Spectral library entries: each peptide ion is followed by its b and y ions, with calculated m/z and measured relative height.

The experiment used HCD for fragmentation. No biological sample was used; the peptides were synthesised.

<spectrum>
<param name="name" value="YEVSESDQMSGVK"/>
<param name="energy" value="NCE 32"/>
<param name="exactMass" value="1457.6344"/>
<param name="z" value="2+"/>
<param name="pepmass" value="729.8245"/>
<peak_mz>147.113 246.181 293.113 303.203 390.235 392.182 479.214 521.275 534.237 649.334 764.361 851.393 980.435 1067.467 1166.536 1295.578</peak_mz>
<relInt>61 10 1000 58 164 65 13 97 13 104 86 300 218 697 455 52</relInt>
<ion>"y1" "y2" "b2" "y3" "y4" "b3" "b4" "y5" "y10^2" "y6" "y7" "y8" "y9" "y10" "y11" "y12"</ion>
</spectrum>

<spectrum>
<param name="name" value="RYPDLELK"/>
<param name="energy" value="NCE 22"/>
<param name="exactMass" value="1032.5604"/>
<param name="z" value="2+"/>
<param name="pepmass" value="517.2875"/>
<peak_mz>147.113 260.197 387.693 502.324 532.251 645.336 774.378 877.467 887.462</peak_mz>
<relInt>235 616 29 377 459 72 1000 34 410</relInt>
<ion>"y1" "y2" "b6^2" "y4" "b4" "b5" "b6" "y7" "b7"</ion>
</spectrum>

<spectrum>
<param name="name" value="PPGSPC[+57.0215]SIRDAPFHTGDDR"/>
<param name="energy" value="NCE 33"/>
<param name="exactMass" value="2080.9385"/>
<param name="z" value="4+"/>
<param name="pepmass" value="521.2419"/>
<peak_mz>175.119 195.113 290.146 339.166 350.654 462.194 496.239 507.242 508.233 534.251 563.242 569.769 581.934 610.944 618.296 629.952 662.302 691.830 700.301 760.359 796.366 847.369 872.397 915.913 944.422 944.424</peak_mz>
<relInt>549 85 1000 94 177 290 92 183 128 219 935 319 222 187 100 253 807 747 250 112 111 123 379 225 715 715</relInt>
<ion>"y1" "b2" "y2" "b4" "y6^2" "y4" "y13^3" "b14^3" "y9^2" "b10^2" "y5" "b11^2" "y15^3" "y16^3" "b12^2" "y17^3" "y18^3" "b13^2" "y6" "b14^2" "b8" "y7" "y15^2" "y16^2" "y8" "y17^2"</ion>
</spectrum>

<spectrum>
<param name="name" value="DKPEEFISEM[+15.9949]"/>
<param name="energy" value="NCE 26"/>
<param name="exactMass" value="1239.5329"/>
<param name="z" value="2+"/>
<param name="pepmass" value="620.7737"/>
<peak_mz>166.053 244.129 295.096 373.671 382.128 430.213 470.225 495.212 538.251 563.260 599.267 642.280 746.336 771.323 859.420 946.452 997.418 1075.494</peak_mz>
<relInt>1000 160 195 6 597 7 43 100 10 15 133 111 146 17 482 154 219 224</relInt>
<ion>"y1" "b2" "y2" "b6^2" "y3" "b7^2" "b4" "y4" "b9^2" "y9^2" "b5" "y5" "b6" "y6" "b7" "b8" "y8" "b9"</ion>
</spectrum>

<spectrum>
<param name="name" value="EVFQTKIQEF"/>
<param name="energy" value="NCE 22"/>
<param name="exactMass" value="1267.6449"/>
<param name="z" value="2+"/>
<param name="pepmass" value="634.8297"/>
<peak_mz>166.086 229.118 295.129 376.187 423.187 447.240 487.769 504.245 520.774 536.271 552.290 570.308 605.293 664.366 733.388 765.414 846.472 893.473 974.531 1040.541 1103.573</peak_mz>
<relInt>485 601 360 143 187 84 78 136 1000 88 379 40 129 344 51 787 226 460 469 810 182</relInt>
<ion>"y1" "b2" "y2" "b3" "y3" "y7^2" "b8^2" "b4" "y8^2" "y4" "b9^2" "y9^2" "b5" "y5" "b6" "y6" "b7" "y7" "b8" "y8" "b9"</ion>
</spectrum>

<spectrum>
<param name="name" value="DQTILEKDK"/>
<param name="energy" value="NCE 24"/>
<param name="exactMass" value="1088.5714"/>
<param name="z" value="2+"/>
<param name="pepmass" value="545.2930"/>
<peak_mz>147.113 244.093 262.140 345.140 390.235 423.750 458.225 487.779 519.277 571.309 632.361 700.351 745.445 846.493 943.473</peak_mz>
<relInt>87 597 98 231 133 79 78 364 230 53 510 48 382 1000 137</relInt>
<ion>"y1" "b2" "y2" "b3" "y3" "y7^2" "b4" "y8^2" "y4" "b5" "y5" "b6" "y6" "y7" "b8"</ion>
</spectrum>

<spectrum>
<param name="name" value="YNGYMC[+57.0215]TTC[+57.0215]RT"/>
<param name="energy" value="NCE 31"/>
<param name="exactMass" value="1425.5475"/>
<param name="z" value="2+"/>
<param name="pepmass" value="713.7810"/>
<peak_mz>276.167 278.114 335.135 399.665 436.197 465.186 498.198 537.245 546.717 638.293 798.323 929.364 1092.427 1149.449 1263.491</peak_mz>
<relInt>62 382 456 28 110 53 33 215 15 349 904 1000 200 694 126</relInt>
<ion>"y2" "b2" "b3" "y6^2" "y3" "y7^2" "b4" "y4" "y8^2" "y5" "y6" "y7" "y8" "y9" "y10"</ion>
</spectrum>

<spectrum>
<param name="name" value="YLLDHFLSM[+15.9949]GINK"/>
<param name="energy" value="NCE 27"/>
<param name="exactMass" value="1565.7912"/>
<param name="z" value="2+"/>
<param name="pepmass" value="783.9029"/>
<peak_mz>147.113 261.156 277.155 374.240 390.239 431.261 505.266 531.774 578.297 589.287 597.287 642.325 645.829 653.829 665.329 702.371 710.850 778.413 789.393 902.477 925.481 989.509 1062.540 1136.544 1177.567 1193.566 1290.651 1306.650 1403.735 1420.693</peak_mz>
<relInt>203 904 838 67 90 211 240 451 114 345 108 413 1000 22 482 316 51 482 485 390 550 116 386 104 353 197 249 364 18 134</relInt>
<ion>"y1" "y2" "b2" "y3" "b3" "y4" "b4" "y9^2" "y5" "y10^2" "b10^2" "b5" "y11^2" "b11^2" "y6" "y12^2" "b12^2" "y7" "b6" "b7" "y8" "b8" "y9" "b9" "y10" "b10" "y11" "b11" "y12" "b12"</ion>
</spectrum>